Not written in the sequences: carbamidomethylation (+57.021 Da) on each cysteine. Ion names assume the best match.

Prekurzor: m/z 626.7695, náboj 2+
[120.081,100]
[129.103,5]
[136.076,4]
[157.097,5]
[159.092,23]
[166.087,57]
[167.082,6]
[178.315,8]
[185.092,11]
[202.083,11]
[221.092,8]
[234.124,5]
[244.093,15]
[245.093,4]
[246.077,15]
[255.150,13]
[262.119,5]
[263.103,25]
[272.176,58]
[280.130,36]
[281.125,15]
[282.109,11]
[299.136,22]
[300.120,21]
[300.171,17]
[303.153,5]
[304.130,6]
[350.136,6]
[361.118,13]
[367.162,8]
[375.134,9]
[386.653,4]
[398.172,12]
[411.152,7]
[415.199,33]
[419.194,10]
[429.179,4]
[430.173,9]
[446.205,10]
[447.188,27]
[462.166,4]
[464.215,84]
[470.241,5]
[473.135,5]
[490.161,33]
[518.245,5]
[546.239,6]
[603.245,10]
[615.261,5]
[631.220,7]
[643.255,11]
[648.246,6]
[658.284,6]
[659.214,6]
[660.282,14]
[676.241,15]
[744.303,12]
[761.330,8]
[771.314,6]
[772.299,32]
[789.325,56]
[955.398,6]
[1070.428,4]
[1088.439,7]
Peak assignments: y1 (166.087) | y2 (280.130) | y3 (367.162) | y4 (464.215) | b2 (300.171) | b3 (415.199) | b4 (546.239) | b5 (660.282) | b6 (789.325) | y2-H2O (262.119) | y2-NH3 (263.103) | y3-NH3 (350.136) | y4-H2O (446.205) | y4-NH3 (447.188) | b5-NH3 (643.255) | b6-H2O (771.314) | b6-NH3 (772.299) | b8-H2O (955.398) | b9-NH3 (1070.428) | a2 (272.176) | a4 (518.245) | a6 (761.330) | PS-CO internal (157.097) | PS-H2O internal (167.082) | PS internal (185.092) | SN internal (202.083) | NE internal (244.093) | PSN-H2O internal (281.125) | PSN internal (299.136) | DMN internal (361.118) | MNE internal (375.134) | DMNE internal (490.161) | immonium F (120.081) | immonium W (159.092)
First choice: WIDMNEPSNF (confidence 0.99)
Mods: none
Formula: C56H77N13O18S
Share of listed intensity explained: 77%
Bond coverage: 8 of 9
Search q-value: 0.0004
Neutral mass: 1251.524 Da

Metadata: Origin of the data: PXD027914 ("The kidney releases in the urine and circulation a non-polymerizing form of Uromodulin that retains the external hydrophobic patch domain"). The sample material stems from Homo sapiens. Sample conditions: method: Orbitrap Fusion Lumos, chymotrypsin digest, EThcD. The digesting enzyme was chymotrypsin. Peptides were fragmented with HCD.